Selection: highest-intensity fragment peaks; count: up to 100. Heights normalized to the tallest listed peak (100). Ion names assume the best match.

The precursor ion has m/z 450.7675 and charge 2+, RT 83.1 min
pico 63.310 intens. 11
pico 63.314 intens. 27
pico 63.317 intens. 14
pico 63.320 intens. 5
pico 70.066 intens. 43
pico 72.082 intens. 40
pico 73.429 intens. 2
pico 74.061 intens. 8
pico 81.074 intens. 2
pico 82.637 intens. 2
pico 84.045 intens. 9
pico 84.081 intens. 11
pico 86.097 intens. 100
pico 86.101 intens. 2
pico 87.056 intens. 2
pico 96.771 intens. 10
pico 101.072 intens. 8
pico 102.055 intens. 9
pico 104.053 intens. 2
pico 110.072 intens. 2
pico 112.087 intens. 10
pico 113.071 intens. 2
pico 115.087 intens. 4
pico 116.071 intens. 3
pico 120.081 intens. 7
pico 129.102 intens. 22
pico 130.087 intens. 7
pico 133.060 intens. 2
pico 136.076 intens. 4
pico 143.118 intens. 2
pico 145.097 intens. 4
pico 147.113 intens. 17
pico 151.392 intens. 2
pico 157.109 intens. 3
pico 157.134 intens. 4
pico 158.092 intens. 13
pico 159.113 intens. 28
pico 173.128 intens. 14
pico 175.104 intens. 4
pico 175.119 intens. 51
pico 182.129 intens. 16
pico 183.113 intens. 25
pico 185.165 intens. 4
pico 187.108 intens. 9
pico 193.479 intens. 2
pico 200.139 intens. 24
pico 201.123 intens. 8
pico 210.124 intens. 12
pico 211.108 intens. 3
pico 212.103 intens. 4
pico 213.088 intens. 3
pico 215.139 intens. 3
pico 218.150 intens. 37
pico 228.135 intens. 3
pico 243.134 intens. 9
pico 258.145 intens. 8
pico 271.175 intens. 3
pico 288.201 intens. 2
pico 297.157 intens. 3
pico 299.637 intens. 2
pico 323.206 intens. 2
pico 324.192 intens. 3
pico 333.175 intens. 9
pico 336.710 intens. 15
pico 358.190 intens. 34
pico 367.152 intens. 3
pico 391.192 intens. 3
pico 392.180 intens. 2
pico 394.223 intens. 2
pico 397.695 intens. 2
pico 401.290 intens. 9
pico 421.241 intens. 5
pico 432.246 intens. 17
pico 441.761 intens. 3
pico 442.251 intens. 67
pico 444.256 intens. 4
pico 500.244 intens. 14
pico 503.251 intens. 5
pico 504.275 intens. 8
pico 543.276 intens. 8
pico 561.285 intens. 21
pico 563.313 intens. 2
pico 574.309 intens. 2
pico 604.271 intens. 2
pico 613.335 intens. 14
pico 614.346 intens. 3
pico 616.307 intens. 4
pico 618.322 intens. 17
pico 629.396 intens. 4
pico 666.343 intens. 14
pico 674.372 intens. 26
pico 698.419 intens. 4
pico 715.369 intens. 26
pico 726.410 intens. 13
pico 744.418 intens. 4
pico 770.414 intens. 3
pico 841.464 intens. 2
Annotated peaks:
| m/z | ion |
|---|---|
| 86.097 | imm(L/I) |
| 442.251 | precursor-NH3++ |
| 175.119 | y1 |
| 336.710 | y5++ |
| 500.244 | b4 |
| 613.335 | b5 |
| 726.410 | b6 |
| 158.092 | y1-NH3 |
| 112.087 | imm(R-NH3) |
| 401.290 | y3 |
| 201.123 | a2 |
| 698.419 | a6 |
| 770.414 | y6-NH3 |
| 211.108 | b2-H2O |
| 441.761 | precursor-H2O++ |
| 271.175 | y2-NH3 |
| 157.109 | y1-H2O |
| 394.223 | y6++ |
| 288.201 | y2 |
Best hit: IDRDILR [tentative]
Observed mass: 899.520 Da

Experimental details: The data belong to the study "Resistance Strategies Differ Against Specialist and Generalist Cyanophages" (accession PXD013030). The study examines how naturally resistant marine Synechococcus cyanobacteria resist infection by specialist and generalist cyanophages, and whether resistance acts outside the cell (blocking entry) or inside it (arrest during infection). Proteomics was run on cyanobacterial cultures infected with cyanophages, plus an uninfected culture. Sample conditions: organism: Synechococcus; treatment: cyanophage infection. Protease: trypsin. Instrument = Q Exactive; fragmentation = HCD.